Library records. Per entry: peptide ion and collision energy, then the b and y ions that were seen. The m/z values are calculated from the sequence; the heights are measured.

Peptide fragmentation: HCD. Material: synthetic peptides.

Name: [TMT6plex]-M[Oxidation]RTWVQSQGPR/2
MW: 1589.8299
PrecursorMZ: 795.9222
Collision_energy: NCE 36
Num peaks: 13
175.119 54 y1+
272.172 17 y2+
329.193 25 y3+
377.206 6 b1+
457.252 15 y4+
533.307 7 b2+
544.284 24 y5+
607.823 35 y10++
672.342 25 y6+
771.411 20 y7+
957.490 100 y8+
1058.538 76 y9+
1214.639 9 y10+

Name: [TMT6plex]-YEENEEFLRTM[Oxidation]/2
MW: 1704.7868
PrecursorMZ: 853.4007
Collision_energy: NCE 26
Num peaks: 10
522.276 33 b2+
651.319 33 b3+
720.354 100 b9++
770.878 67 b10++
812.397 67 y6+
894.404 67 b5+
1023.447 100 b6+
1170.515 67 b7+
1184.525 33 y9+
1283.599 33 b8+

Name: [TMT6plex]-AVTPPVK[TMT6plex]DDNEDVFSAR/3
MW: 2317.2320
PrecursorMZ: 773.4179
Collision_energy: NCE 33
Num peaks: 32
175.119 33 y1+
246.156 6 y2+
301.207 45 b1+
333.188 5 y3+
400.276 51 b2+
480.257 8 y4+
501.323 72 b3+
576.381 17 b7++
579.325 77 y5+
633.895 31 b8++
691.408 53 b9++
694.352 13 y6+
748.430 7 b10++
762.878 9 y11++
794.497 6 b6+
812.951 10 b11++
823.394 5 y7+
860.939 15 y13++
870.464 89 b12++
909.465 100 y14++
919.999 22 b13++
937.437 41 y8+
959.989 34 y15++
993.533 10 b14++
1009.523 16 y16++
1037.049 9 b15++
1052.464 23 y9+
1072.567 17 b16++
1167.491 11 y10+
1524.749 3 y11+
1720.870 3 y13+
1817.923 5 y14+

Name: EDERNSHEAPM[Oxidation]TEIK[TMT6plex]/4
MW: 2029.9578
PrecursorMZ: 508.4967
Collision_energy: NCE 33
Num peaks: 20
245.184 4 y2++
356.816 4 b9+++
376.276 99 y1+
389.167 3 b10+++
434.681 5 b7++
438.179 3 b11+++
471.861 2 b12+++
489.360 100 y2+
499.202 17 b8++
534.721 81 b9++
583.247 12 b10++
618.402 9 y3+
656.765 21 b11++
707.289 5 b12++
719.450 6 y4+
731.295 3 b6+
771.810 6 b13++
868.354 4 b7+
997.397 4 b8+
1068.434 9 b9+

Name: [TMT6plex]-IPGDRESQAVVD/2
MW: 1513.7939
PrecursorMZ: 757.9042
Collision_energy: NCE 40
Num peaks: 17
233.113 11 y2+
343.254 100 b1+
440.307 1 b2+
449.253 3 b6++
492.769 4 b7++
497.328 3 b3+
556.799 20 b8++
592.317 28 b9++
612.355 14 b4+
641.851 17 b10++
691.385 4 b11++
903.453 16 y8+
984.531 1 b7+
1075.501 2 y10+
1112.590 2 b8+
1172.554 38 y11+
1183.627 4 b9+

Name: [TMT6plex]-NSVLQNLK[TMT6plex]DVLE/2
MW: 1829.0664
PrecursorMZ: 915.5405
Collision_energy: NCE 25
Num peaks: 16
344.213 7 b1+
431.245 5 b2+
530.314 13 b3+
643.398 10 b4+
678.424 21 b8++
735.938 82 b9++
771.456 11 b5+
785.472 66 b10++
832.498 7 y5+
842.014 100 b11++
998.583 5 b7+
1059.625 9 y7+
1187.683 8 y8+
1300.767 10 y9+
1399.836 3 y10+
1486.868 4 y11+